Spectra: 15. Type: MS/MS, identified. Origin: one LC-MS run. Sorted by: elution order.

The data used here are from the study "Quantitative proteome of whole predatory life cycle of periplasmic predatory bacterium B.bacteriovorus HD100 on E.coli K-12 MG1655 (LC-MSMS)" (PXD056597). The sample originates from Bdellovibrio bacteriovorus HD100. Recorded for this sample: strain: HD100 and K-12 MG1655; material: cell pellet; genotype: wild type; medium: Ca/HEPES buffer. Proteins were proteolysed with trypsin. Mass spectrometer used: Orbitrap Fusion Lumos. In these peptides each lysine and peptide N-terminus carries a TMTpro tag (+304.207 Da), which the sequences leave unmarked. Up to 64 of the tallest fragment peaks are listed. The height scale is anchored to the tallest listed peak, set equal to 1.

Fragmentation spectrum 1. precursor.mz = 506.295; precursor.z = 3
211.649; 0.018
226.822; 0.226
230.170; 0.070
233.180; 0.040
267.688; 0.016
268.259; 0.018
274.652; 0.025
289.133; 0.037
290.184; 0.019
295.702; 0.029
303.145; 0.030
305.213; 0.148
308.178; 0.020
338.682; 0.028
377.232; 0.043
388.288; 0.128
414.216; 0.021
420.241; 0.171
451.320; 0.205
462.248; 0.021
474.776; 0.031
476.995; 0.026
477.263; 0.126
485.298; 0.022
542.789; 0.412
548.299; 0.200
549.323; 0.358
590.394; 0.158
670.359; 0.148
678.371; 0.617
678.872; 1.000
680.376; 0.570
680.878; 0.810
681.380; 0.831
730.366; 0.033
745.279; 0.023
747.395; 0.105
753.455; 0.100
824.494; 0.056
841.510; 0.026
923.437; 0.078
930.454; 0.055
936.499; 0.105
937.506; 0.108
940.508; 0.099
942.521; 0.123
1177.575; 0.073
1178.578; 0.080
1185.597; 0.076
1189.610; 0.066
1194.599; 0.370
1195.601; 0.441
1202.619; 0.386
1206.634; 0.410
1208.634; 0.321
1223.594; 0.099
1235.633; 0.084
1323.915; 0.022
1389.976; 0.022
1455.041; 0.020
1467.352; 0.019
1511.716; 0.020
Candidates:
#1 DGAQAYRK, 99%
Bond coverage: 5 of 7 | From protein: NADH-quinone oxidoreductase subunit F (nuoF, Q6MIR7)
Fragment ions:
* 295.702 = y2-NH3 2+
* 305.213 = tag ion
* 377.232 = y3-NH3 2+
* 420.241 = b1
* 451.320 = y1
* 477.263 = b2
* 485.298 = y5 2+
* 548.299 = b3
* 549.323 = y7 2+
* 590.394 = y2-NH3
* 730.366 = b5-NH3
* 747.395 = b5
* 753.455 = y3-NH3
* 824.494 = y4-NH3

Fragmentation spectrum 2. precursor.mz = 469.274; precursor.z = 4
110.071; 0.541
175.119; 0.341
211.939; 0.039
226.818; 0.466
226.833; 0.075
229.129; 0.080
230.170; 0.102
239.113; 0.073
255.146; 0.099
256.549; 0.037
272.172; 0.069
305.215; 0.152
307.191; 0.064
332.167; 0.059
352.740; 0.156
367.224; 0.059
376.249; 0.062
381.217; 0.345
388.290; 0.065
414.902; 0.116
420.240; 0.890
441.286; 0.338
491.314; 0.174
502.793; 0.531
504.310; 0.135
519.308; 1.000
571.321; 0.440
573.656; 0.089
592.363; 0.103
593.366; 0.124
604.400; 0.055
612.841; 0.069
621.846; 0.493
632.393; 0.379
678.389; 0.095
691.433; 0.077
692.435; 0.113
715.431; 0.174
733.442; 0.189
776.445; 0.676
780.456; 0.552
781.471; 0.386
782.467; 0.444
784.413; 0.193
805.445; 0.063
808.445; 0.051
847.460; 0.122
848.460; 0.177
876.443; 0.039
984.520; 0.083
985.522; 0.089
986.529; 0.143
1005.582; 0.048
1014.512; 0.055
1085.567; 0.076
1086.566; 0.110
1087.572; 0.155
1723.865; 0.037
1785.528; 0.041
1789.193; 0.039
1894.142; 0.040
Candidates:
#1 DVITHGQDKPR, 99%
Bond coverage: 8 of 10 | From protein: Lipoprotein (Bd0415, Q6MQP5)
Fragment ions:
* 110.071 = immonium H
* 175.119 = y1
* 239.113 = internal TH
* 255.146 = y2-NH3
* 272.172 = y2
* 305.215 = tag ion
* 352.740 = y3 2+
* 381.217 = y7 3+
* 414.902 = y8 3+
* 420.240 = b1
* 491.314 = a2
* 502.793 = y6 2+
* 519.308 = b2
* 571.321 = y7 2+
* 604.400 = a3
* 612.841 = y8-H2O 2+
* 621.846 = y8 2+
* 632.393 = b3
* 678.389 = y9 2+
* 715.431 = b4-H2O
* 733.442 = b4

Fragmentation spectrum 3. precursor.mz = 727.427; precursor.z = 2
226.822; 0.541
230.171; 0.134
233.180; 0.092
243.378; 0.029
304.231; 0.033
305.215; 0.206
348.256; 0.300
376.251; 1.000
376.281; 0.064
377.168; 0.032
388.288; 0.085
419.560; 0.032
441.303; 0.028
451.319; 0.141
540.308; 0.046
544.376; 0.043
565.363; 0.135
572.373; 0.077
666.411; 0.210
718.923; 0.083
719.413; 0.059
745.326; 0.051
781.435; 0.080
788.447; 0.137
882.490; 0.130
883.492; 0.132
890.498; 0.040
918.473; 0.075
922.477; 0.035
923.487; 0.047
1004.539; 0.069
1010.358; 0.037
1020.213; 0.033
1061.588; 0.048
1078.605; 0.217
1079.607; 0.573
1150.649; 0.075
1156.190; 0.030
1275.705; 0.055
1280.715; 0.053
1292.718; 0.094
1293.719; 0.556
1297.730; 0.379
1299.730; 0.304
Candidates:
#1 APVTDTNK, 99%
Bond coverage: 6 of 7 | From protein: Tetratricopeptide repeat protein (Bd0831, Q6MPL8)
Fragment ions:
* 305.215 = tag ion
* 348.256 = a1
* 376.251 = b1
* 451.319 = y1
* 544.376 = a3
* 565.363 = y2
* 572.373 = b3
* 666.411 = y3
* 781.435 = y4
* 788.447 = b5
* 882.490 = y5
* 883.492 = y5 isotope
* 1061.588 = y7-NH3
* 1078.605 = y7

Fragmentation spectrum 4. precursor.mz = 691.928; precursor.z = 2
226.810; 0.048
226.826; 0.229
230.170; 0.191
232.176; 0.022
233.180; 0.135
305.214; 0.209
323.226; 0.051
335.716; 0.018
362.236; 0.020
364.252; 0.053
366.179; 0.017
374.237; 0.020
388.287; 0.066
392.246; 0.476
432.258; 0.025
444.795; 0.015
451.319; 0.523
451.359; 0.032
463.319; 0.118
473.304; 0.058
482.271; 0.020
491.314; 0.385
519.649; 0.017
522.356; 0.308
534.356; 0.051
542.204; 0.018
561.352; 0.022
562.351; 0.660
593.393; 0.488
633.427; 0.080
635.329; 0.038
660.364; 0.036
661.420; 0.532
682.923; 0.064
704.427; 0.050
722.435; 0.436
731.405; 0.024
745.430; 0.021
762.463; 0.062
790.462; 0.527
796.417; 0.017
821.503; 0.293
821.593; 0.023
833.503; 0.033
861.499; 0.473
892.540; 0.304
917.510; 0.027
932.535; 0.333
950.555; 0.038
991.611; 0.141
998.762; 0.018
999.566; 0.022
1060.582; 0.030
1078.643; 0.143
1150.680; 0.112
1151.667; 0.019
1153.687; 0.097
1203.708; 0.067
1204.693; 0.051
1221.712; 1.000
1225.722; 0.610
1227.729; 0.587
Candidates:
#1 SVAVEAAK, 99%
Bond coverage: 7 of 7 | From protein: Succinate-semialdehyde dehydrogenase (NADP+) (gabD, Q6MLS9)
Fragment ions:
* 305.214 = tag ion
* 364.252 = a1
* 392.246 = b1
* 451.319 = y1
* 463.319 = a2
* 473.304 = b2-H2O
* 491.314 = b2
* 522.356 = y2
* 534.356 = a3
* 562.351 = b3
* 593.393 = y3
* 633.427 = a4
* 661.420 = b4
* 682.923 = precursor-H2O 2+
* 704.427 = y4-H2O
* 722.435 = y4
* 762.463 = a5
* 790.462 = b5
* 821.503 = y5
* 833.503 = a6
* 861.499 = b6
* 892.540 = y6
* 932.535 = b7
* 991.611 = y7

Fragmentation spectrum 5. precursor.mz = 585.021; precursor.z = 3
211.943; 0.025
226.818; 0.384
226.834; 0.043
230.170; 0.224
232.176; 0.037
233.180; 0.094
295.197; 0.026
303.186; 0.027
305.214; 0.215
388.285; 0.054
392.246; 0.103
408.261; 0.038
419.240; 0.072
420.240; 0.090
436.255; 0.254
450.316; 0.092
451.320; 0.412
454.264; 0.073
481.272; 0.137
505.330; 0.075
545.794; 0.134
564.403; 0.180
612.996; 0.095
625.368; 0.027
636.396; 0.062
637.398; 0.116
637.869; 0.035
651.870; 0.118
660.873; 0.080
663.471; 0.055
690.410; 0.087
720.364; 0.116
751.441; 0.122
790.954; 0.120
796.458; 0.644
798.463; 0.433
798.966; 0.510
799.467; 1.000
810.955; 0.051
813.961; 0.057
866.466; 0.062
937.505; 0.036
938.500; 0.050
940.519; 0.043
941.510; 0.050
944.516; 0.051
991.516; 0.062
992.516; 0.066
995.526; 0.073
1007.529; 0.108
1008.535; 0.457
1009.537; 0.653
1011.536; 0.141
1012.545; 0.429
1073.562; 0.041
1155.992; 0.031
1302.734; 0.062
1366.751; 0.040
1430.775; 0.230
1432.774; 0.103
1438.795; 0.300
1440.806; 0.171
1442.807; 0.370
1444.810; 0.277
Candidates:
#1 SLGQRDEVIK, 90%
Bond coverage: 7 of 9 | From protein: TadB protein (TadB, Q6MRH4)
Fragment ions:
* 305.214 = tag ion
* 392.246 = b1
* 451.320 = y1
* 481.272 = b6 2+
* 505.330 = b2
* 545.794 = b7 2+
* 564.403 = y2
* 651.870 = b9 2+
* 663.471 = y3
* 690.410 = b4
* 944.516 = b6-NH3
* 1073.562 = b7-NH3
* 1302.734 = b9

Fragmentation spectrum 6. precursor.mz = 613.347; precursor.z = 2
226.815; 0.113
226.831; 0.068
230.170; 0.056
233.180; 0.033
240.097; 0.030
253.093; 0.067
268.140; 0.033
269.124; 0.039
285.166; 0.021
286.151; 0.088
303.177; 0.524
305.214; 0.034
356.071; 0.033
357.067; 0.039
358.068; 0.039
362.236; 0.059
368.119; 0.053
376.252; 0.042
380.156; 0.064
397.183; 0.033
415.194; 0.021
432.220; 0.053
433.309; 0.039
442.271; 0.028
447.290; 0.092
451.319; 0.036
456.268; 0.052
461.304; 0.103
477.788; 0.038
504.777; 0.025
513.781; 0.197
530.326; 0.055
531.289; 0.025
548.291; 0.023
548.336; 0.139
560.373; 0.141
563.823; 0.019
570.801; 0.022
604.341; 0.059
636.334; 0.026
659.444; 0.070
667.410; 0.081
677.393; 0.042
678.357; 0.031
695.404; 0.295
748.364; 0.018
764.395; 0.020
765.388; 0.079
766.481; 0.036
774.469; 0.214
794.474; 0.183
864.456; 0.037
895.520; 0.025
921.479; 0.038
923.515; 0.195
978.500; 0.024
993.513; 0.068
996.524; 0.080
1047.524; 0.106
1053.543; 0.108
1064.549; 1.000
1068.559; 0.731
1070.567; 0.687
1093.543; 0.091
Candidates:
#1 GVSFVEQR, 99%
Bond coverage: 6 of 7 | From protein: DNA repair protein RadA (radA, Q6MJQ7)
Fragment ions:
* 285.166 = y2-H2O
* 286.151 = y2-NH3
* 303.177 = y2
* 305.214 = tag ion
* 362.236 = b1
* 415.194 = y3-NH3
* 432.220 = y3
* 433.309 = a2
* 461.304 = b2
* 530.326 = b3-H2O
* 531.289 = y4
* 548.336 = b3
* 604.341 = precursor-H2O 2+
* 667.410 = a4
* 677.393 = b4-H2O
* 678.357 = y5
* 695.404 = b4
* 748.364 = y6-NH3
* 765.388 = y6
* 766.481 = a5
* 794.474 = b5
* 864.456 = y7
* 895.520 = a6
* 923.515 = b6

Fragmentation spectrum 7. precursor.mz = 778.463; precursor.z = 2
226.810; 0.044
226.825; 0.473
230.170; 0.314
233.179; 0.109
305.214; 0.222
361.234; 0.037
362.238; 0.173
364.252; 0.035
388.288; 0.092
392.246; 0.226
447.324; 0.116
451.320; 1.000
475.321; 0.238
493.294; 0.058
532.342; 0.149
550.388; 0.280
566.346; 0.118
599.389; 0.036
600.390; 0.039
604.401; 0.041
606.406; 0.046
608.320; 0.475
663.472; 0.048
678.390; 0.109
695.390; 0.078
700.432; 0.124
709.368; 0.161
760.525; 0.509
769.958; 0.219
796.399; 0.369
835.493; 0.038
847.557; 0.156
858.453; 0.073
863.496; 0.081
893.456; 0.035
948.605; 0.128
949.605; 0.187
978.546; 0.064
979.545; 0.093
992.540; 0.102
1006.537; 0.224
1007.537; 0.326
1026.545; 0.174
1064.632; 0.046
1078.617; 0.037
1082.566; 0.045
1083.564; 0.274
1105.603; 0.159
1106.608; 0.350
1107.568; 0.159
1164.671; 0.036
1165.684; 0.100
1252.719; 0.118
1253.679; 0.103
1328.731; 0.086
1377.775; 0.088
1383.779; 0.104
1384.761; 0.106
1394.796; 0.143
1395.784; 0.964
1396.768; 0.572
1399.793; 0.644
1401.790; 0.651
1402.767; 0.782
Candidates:
#1 STDTSPLVK, 99%
Bond coverage: 8 of 8 | From protein: Chaperone protein DnaJ (dnaJ, Q6MGQ2)
Fragment ions:
* 305.214 = tag ion
* 364.252 = a1
* 392.246 = b1
* 451.320 = y1
* 493.294 = b2
* 550.388 = y2
* 608.320 = b3
* 663.472 = y3
* 709.368 = b4
* 760.525 = y4
* 796.399 = b5
* 847.557 = y5
* 893.456 = b6
* 948.605 = y6
* 978.546 = a7
* 1006.537 = b7
* 1105.603 = b8
* 1164.671 = y8
Likely interfering peptide: GIGPAYEDK, 2+, precursor 779.44. Ions: b2 475.321, b3 532.342, y2 566.346, y3 695.390, b5 700.432, y4 858.453, b6 863.496, b7 992.540, y6 1026.545, y7 1083.564, b8 1107.568

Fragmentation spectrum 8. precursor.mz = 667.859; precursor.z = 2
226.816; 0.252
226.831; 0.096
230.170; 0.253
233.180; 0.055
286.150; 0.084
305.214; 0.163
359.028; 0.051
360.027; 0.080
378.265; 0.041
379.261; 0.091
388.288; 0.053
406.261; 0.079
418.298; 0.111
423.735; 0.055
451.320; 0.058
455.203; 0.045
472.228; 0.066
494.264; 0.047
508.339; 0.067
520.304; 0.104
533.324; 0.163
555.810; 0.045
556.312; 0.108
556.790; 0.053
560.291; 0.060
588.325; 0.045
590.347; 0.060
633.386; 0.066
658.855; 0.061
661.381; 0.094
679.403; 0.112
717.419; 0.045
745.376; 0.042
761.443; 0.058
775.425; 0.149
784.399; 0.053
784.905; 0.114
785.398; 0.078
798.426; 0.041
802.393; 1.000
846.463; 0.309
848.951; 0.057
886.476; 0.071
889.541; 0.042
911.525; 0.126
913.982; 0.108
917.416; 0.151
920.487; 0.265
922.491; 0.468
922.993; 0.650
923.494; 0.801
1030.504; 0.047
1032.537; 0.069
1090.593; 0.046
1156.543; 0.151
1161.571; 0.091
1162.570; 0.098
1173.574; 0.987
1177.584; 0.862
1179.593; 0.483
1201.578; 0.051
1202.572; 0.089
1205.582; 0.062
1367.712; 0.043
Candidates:
#1 LDGANAWQR, 99%
Bond coverage: 7 of 8 | From protein: Maltose/maltodextrin transport permease homologue (malF, Q6MNM0)
Fragment ions:
* 286.150 = y2-NH3
* 305.214 = tag ion
* 418.298 = b1
* 472.228 = y3-NH3
* 533.324 = b2
* 560.291 = y4
* 590.347 = b3
* 633.386 = a4
* 658.855 = precursor-H2O 2+
* 661.381 = b4
* 745.376 = y6
* 775.425 = b5
* 802.393 = y7
* 846.463 = b6
* 917.416 = y8
* 1032.537 = b7

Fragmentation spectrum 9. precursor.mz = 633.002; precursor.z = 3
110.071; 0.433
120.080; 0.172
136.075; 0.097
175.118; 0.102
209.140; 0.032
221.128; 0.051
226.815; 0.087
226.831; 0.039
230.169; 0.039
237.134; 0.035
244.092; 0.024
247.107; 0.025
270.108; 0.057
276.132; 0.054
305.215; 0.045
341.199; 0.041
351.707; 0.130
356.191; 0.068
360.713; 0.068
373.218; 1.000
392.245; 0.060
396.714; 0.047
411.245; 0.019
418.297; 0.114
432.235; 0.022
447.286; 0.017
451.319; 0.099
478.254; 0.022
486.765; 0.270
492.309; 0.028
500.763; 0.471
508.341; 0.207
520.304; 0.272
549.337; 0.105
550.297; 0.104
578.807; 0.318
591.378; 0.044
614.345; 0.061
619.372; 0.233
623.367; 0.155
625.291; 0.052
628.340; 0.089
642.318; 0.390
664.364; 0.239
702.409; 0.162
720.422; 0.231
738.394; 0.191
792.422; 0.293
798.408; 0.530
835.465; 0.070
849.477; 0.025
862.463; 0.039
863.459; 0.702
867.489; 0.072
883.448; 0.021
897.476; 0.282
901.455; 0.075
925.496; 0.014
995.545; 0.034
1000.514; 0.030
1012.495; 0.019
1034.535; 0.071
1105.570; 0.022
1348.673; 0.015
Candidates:
#1 LMDQAHVGVPGDPTR, 99%
Bond coverage: 11 of 14 | From protein: Putative Flp pilus-assembly TadG-like N-terminal domain-containing protein (Bd0148, Q6MRD9)
Fragment ions:
* 110.071 = immonium H
* 175.118 = y1
* 209.140 = internal HV-CO
* 237.134 = internal HV
* 244.092 = internal DQ
* 270.108 = internal PGD
* 305.215 = tag ion
* 356.191 = y3-NH3
* 373.218 = y3
* 418.297 = b1
* 500.763 = b6 2+
* 549.337 = b2
* 550.297 = b7 2+
* 578.807 = b8 2+
* 625.291 = y6-NH3
* 628.340 = b9 2+
* 642.318 = y6
* 664.364 = b3
* 792.422 = b4
* 798.408 = y8
* 835.465 = a5
* 863.459 = b5
* 897.476 = y9
* 1000.514 = b6
* 1034.535 = y10
* 1105.570 = y11

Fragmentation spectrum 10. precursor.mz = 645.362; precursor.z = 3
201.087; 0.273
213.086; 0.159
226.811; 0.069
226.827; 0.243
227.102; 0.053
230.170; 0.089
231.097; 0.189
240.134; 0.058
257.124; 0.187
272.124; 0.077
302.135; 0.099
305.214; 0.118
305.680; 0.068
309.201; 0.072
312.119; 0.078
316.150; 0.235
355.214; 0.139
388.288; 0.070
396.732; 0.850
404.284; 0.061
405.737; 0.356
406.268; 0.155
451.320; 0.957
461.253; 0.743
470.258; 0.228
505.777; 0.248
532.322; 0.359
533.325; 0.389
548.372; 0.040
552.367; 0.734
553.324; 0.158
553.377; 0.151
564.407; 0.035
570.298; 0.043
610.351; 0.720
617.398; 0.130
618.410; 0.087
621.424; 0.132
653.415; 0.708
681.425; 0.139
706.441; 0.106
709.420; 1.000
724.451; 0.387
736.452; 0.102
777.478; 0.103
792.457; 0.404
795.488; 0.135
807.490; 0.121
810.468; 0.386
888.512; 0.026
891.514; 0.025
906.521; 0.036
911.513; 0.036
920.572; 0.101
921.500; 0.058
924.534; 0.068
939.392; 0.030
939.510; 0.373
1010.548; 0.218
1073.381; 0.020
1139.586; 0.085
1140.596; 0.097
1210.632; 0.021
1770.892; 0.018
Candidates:
#1 TFGVTEAEAATTK, 99%
Bond coverage: 11 of 12 | From protein: Transmembrane protein (Bd2510, Q6MK99)
Fragment ions:
* 201.087 = internal EA
* 213.086 = internal TE-H2O
* 231.097 = internal TE
* 272.124 = internal AEA
* 302.135 = internal TEA
* 305.214 = tag ion
* 451.320 = y1
* 461.253 = y11 3+
* 552.367 = y2
* 610.351 = b3
* 653.415 = y3
* 681.425 = a4
* 706.441 = y4-H2O
* 709.420 = b4
* 724.451 = y4
* 777.478 = y5-H2O
* 792.457 = b5-H2O
* 795.488 = y5
* 810.468 = b5
* 906.521 = y6-H2O
* 911.513 = a6
* 921.500 = b6-H2O
* 924.534 = y6
* 939.510 = b6
* 1010.548 = b7
* 1139.586 = b8
* 1140.596 = b8 isotope
* 1210.632 = b9

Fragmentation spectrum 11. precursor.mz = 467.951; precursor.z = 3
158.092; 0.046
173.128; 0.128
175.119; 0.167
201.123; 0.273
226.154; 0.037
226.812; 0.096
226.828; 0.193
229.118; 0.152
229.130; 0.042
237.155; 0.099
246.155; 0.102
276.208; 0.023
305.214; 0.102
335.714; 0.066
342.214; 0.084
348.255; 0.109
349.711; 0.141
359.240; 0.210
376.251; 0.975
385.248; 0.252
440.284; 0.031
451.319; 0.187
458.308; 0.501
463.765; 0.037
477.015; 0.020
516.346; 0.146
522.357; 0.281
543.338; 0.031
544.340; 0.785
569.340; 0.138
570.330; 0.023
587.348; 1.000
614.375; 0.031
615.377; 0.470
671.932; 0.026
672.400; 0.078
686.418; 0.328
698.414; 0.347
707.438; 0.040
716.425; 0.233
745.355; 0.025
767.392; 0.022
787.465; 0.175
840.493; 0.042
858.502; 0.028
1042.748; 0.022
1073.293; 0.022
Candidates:
#1 APAATVEVLAR, 99%
Bond coverage: 9 of 10 | From protein: UDP-glucose 4-epimerase (capE, Q6MME2)
Fragment ions:
* 158.092 = y1-NH3
* 173.128 = internal TV-CO
* 175.119 = y1
* 201.123 = internal TV
* 229.118 = internal VE
* 229.130 = y2-NH3
* 246.155 = y2
* 305.214 = tag ion
* 342.214 = y3-NH3
* 348.255 = a1
* 359.240 = y3
* 376.251 = b1
* 458.308 = y4
* 516.346 = a3
* 544.340 = b3
* 569.340 = y5-H2O
* 587.348 = y5
* 615.377 = b4
* 686.418 = y6
* 698.414 = b5-H2O
* 716.425 = b5
* 787.465 = y7
* 840.493 = y8-H2O
* 858.502 = y8

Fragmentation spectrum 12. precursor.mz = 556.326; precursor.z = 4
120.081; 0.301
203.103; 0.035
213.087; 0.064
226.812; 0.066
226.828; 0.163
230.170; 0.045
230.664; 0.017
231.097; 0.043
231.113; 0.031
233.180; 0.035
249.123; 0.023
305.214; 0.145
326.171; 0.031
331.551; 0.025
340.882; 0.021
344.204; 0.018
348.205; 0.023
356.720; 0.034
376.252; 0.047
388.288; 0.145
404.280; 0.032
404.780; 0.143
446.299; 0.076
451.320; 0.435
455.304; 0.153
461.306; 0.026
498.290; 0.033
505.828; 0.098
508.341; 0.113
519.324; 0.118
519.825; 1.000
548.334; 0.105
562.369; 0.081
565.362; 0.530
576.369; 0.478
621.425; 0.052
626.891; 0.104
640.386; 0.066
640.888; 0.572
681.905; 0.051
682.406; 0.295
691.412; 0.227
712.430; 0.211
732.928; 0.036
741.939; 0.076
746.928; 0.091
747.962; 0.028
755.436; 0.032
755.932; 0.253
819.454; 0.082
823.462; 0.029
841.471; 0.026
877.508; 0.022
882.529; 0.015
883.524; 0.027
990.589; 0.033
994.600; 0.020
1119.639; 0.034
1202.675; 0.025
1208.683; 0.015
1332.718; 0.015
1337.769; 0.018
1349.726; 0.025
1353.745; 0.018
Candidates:
#1 AKTELETEFNK, 99%
Bond coverage: 10 of 10 | From protein: OmpH protein (ompH, Q6MMX8)
Fragment ions:
* 120.081 = immonium F
* 203.103 = internal TE-CO
* 213.087 = internal TE-H2O
* 231.097 = internal TE
* 305.214 = tag ion
* 348.205 = y3-NH3 2+
* 356.720 = y3 2+
* 376.252 = b1
* 404.780 = b2 2+
* 446.299 = b3-H2O 2+
* 451.320 = y1
* 455.304 = b3 2+
* 519.825 = b4 2+
* 548.334 = y2-NH3
* 565.362 = y2
* 576.369 = b5 2+
* 640.888 = b6 2+
* 682.406 = b7-H2O 2+
* 691.412 = b7 2+
* 712.430 = y3
* 746.928 = b8-H2O 2+
* 755.932 = b8 2+
* 823.462 = y4-H2O
* 841.471 = y4

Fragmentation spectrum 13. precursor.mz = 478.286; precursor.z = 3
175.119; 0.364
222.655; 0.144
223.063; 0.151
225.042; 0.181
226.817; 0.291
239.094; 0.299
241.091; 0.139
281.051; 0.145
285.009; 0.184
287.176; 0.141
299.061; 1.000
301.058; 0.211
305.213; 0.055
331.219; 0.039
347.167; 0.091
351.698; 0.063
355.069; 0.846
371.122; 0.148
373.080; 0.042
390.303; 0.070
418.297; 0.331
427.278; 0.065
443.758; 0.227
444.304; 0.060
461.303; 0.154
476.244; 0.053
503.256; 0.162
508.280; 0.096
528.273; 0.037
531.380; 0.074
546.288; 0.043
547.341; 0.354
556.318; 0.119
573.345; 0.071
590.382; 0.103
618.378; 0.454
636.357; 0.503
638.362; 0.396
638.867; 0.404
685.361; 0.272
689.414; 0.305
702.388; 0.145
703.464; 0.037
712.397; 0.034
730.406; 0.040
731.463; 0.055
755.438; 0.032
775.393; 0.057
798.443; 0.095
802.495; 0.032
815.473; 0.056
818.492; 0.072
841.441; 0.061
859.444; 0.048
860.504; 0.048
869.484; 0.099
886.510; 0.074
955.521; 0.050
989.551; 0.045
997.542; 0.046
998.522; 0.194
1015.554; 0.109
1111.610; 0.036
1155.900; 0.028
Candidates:
#1 LEAIEELRR, 99%
Bond coverage: 8 of 8 | From protein: Glutamine-dependent NAD(+) synthetase (nadE, Q6MGT5)
Fragment ions:
* 175.119 = y1
* 222.655 = y3 2+
* 287.176 = y4 2+
* 305.213 = tag ion
* 331.219 = y2
* 351.698 = y5 2+
* 390.303 = a1
* 418.297 = b1
* 427.278 = y3-NH3
* 443.758 = y7 2+
* 444.304 = y3
* 508.280 = y8 2+
* 547.341 = b2
* 556.318 = y4-NH3
* 573.345 = y4
* 590.382 = a3
* 618.378 = b3
* 685.361 = y5-NH3
* 702.388 = y5
* 703.464 = a4
* 731.463 = b4
* 798.443 = y6-NH3
* 815.473 = y6
* 860.504 = b5
* 869.484 = y7-NH3
* 886.510 = y7
* 989.551 = b6
* 997.542 = y8-H2O
* 998.522 = y8-NH3
* 1015.554 = y8

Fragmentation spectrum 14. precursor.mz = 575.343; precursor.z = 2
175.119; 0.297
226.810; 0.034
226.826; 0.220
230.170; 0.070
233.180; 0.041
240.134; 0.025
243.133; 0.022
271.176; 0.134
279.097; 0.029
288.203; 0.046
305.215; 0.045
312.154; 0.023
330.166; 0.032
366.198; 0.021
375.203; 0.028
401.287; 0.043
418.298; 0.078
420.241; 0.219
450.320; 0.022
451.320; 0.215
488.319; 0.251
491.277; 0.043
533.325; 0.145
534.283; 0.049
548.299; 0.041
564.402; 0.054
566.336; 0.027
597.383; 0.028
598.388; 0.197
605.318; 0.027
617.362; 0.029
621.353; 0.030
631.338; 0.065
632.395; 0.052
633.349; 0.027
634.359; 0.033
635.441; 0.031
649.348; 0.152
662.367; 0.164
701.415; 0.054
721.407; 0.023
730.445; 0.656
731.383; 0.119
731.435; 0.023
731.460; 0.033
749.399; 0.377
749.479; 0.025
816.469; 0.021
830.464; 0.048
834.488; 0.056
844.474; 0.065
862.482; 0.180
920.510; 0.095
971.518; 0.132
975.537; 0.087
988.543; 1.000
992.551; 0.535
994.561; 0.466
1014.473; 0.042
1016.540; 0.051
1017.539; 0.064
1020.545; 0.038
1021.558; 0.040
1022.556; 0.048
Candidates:
#1 DIESILR, 99%
Bond coverage: 6 of 6 | From protein: Putative lipoprotein (Bd0296, Q6MR05)
Fragment ions:
* 175.119 = y1
* 271.176 = y2-NH3
* 288.203 = y2
* 305.215 = tag ion
* 312.154 = internal IES-H2O
* 330.166 = internal IES
* 401.287 = y3
* 420.241 = b1
* 488.319 = y4
* 533.325 = b2
* 566.336 = precursor-H2O 2+
* 617.362 = y5
* 662.367 = b3
* 721.407 = a4
* 730.445 = y6
* 731.383 = b4-H2O
* 749.399 = b4
* 834.488 = a5
* 844.474 = b5-H2O
* 862.482 = b5

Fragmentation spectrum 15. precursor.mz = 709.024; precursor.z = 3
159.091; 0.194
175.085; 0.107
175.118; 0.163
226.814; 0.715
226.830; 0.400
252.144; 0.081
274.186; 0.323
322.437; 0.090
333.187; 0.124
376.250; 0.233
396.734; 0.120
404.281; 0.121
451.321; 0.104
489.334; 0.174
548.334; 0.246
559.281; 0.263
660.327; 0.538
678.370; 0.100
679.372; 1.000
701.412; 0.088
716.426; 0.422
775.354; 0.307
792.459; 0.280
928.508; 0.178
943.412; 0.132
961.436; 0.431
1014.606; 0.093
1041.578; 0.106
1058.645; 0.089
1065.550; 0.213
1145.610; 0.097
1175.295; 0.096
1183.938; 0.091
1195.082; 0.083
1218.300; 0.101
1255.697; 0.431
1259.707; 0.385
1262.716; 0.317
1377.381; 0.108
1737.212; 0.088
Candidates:
#1 VSGMIESGVWDTPESAR, 99%
Bond coverage: 11 of 16 | From protein: Uncharacterized protein (Bd0117, Q6MRG8)
Fragment ions:
* 159.091 = immonium W
* 175.118 = y1
* 333.187 = y3
* 404.281 = b1
* 548.334 = b3
* 559.281 = y5
* 660.327 = y6
* 679.372 = b4
* 775.354 = y7
* 792.459 = b5
* 961.436 = y8
* 1065.550 = b8